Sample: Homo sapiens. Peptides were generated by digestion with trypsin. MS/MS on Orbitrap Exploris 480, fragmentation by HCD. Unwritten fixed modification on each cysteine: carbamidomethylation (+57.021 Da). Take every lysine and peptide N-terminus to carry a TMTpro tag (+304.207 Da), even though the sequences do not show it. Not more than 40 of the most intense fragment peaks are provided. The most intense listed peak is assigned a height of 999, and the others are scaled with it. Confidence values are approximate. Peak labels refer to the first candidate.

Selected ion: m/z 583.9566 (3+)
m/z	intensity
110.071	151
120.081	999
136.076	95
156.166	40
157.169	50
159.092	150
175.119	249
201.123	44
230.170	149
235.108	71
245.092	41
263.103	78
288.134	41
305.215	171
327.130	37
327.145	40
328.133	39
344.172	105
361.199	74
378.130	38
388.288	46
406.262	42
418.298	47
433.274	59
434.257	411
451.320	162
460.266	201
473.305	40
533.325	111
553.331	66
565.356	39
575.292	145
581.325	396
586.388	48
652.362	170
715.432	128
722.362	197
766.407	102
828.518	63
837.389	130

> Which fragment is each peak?
y1 (175.119); y2 (361.199); y3 (460.266); y4 (575.292); y5 (722.362); y6 (837.389); b1 (434.257); b2 (581.325); b3 (652.362); b4 (766.407); y2-NH3 (344.172); a1 (406.262); a2 (553.331); internal-FD-CO (235.108); internal-FD (263.103); internal-DFD (378.130); imm(F) (120.081); imm(W) (159.092); cleaved tag (305.215)

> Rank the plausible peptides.
EFANFDFDVWR, 99%

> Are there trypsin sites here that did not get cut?
Missed sites: 0.

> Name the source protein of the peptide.
Microtubule-actin cross-linking factor 1, isoforms 6/7 (MACF1, O94854), residues 3149 to 3159.

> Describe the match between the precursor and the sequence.
Taking 583.9567 as the calculated m/z, the error equals -0.2 ppm.